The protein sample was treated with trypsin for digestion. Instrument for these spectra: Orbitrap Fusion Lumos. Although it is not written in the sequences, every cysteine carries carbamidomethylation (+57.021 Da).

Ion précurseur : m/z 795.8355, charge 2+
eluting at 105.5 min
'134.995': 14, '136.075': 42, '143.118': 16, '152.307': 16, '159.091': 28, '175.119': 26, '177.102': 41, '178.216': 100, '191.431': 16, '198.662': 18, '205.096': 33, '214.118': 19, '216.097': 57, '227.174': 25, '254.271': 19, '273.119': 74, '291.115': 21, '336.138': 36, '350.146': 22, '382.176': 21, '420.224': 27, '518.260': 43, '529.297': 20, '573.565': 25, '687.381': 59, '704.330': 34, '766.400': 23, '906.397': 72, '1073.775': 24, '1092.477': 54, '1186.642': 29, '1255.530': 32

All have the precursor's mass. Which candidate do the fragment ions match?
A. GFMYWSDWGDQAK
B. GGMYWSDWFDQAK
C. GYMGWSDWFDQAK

A, i.e. GFMYWSDWGDQAK. In terms of matched b and y ions, the counts are 7 for A, 0 for B and 0 for C.

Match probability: 0.99
Ion assignments: 906.397 (y8), 1092.477 (y9), 518.260 (y5), 136.075 (imm Y), 177.102 (a2), 336.138 (b3), 704.330 (y6), 205.096 (b2), 1255.530 (y10), 159.091 (imm W)